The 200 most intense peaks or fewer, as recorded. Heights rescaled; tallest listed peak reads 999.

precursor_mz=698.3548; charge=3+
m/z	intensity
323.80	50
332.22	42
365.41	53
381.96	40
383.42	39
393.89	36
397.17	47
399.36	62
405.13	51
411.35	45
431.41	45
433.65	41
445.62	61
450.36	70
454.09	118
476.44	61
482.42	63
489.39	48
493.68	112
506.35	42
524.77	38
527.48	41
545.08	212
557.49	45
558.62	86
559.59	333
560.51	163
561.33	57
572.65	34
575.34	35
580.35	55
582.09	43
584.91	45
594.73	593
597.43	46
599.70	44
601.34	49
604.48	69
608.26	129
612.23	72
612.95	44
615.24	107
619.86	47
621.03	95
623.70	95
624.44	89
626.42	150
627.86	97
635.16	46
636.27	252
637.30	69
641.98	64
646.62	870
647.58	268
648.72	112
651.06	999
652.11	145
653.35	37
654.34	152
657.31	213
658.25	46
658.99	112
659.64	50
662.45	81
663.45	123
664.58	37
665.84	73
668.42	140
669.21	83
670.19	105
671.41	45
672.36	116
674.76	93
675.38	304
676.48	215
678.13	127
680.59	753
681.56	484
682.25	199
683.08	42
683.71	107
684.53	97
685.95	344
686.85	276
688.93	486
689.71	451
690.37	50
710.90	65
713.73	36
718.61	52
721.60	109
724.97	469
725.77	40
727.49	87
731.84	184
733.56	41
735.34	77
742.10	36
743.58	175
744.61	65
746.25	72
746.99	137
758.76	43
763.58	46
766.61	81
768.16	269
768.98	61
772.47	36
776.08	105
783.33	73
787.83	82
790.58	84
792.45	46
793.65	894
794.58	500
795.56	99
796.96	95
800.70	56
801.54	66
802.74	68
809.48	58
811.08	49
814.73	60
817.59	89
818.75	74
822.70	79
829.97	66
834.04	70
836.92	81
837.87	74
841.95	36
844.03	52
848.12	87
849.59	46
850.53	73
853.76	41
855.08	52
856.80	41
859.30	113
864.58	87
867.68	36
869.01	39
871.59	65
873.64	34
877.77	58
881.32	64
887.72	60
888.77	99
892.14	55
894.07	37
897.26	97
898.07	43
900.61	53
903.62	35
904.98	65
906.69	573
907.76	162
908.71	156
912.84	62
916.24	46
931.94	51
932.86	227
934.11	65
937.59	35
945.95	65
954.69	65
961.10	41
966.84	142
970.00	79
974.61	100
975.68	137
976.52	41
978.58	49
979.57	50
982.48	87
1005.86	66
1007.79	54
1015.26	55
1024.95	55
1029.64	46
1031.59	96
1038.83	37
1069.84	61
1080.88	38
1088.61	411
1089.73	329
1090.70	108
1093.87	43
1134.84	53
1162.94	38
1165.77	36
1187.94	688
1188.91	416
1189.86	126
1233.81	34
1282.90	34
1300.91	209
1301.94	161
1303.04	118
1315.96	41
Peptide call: YGEYLYDALVIFSPSVEK 99%
Molecular formula: C100H145N19O30
Mass error: +1.0 ppm
Matched intensity: 35%
Observed mass: 2092.043 Da
Residues whose order the peaks leave open: Y1-L5, Y6-A8, P14-K18
Interpreted peaks: 454.09 -> y8²⁺ | 545.08 -> b9²⁺ | 559.59 -> y5 | 560.51 -> y5 isotope | 594.73 -> b10²⁺ | 626.42 -> b5 | 646.62 -> y6 | 647.58 -> y6 isotope | 651.06 -> b11²⁺ | 768.16 -> b13²⁺ | 793.65 -> y7 | 794.58 -> y7 isotope | 906.69 -> y8 | 907.76 -> y8 isotope | 975.68 -> b8 | 976.52 -> b8 isotope | 1005.86 -> y9 | 1088.61 -> b9 | 1089.73 -> b9 isotope | 1187.94 -> b10 | 1188.91 -> b10 isotope | 1300.91 -> b11 | 1301.94 -> b11 isotope

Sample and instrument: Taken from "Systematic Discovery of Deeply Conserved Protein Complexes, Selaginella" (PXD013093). The sample was taken from Selaginella moellendorffii. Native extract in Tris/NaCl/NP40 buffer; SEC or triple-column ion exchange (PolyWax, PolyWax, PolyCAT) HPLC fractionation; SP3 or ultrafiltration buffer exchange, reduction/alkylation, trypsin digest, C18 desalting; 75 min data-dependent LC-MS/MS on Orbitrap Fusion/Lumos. Sample details: run type: fraction series; material: green tissue; extract: native protein extract, size exclusion chromatography; fraction: SEC fraction 04. The peptides come from proteins digested with trypsin. Which instrument? Orbitrap Fusion Lumos. Fragment m/z values are accurate only to about 0.5.